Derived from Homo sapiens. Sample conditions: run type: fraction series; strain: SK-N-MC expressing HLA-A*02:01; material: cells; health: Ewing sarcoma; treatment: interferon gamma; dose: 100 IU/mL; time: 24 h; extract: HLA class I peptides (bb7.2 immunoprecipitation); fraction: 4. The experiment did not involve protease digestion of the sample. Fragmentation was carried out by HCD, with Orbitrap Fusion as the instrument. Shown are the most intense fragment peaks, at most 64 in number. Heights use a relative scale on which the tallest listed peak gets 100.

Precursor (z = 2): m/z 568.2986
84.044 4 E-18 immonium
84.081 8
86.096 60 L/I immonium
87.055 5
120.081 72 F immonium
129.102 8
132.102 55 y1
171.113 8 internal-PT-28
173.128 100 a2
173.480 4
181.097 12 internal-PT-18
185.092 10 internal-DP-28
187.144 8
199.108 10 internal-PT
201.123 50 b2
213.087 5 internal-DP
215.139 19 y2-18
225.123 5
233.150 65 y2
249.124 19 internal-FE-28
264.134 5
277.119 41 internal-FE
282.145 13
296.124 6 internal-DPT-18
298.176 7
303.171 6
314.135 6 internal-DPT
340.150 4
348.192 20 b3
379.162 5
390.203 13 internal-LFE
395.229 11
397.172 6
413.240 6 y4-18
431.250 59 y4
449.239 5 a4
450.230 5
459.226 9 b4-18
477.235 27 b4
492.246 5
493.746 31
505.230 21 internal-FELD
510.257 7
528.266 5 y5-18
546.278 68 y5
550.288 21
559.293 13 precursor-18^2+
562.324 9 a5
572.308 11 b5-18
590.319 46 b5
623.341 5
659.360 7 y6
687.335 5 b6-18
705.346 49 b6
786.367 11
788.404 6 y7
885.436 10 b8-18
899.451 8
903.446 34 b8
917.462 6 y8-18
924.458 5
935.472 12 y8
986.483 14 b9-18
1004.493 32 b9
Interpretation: SLFELDPTTL [low]; else SIFELDPTTL [low]
Leucine and isoleucine cannot be told apart here.
Neutral mass: 1134.583 Da